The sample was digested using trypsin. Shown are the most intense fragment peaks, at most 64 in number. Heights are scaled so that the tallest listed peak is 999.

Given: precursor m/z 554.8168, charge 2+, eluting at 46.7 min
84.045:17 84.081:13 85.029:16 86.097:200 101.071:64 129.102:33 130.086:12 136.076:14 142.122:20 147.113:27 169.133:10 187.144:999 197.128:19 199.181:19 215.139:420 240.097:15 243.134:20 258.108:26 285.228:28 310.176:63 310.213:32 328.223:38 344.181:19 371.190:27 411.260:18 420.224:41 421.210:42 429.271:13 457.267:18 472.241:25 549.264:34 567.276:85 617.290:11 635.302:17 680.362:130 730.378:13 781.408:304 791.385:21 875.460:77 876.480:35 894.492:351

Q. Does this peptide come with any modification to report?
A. No, nothing to report.

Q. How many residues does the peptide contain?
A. The peptide is 9 residues long.

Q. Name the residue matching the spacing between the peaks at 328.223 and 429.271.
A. Spacing 101.048 -> threonine (T), residue mass 101.048.

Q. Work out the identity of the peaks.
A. {"84.045": "Imm-E-18", "84.081": "Imm-K-17", "86.097": "Imm-L/I", "101.071": "Imm-Q", "129.102": "y1-18", "130.086": "y1-17", "136.076": "Imm-Y", "147.113": "y1", "187.144": "a2", "197.128": "b2-18", "215.139": "b2", "240.097": "internal EQ-18", "243.134": "internal LE", "258.108": "internal EQ", "310.176": "y2", "310.213": "b3-18", "328.223": "b3", "344.181": "internal TLE", "371.190": "internal LEQ", "411.260": "b4-18", "420.224": "y3-18", "421.210": "y3-17", "429.271": "b4", "457.267": "internal LTLE", "472.241": "internal TLEQ", "549.264": "y4-18", "567.276": "y4", "680.362": "y5", "781.408": "y6", "876.480": "y7-18", "894.492": "y7"}

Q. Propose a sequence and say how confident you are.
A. TLLTLEQYK, 0.99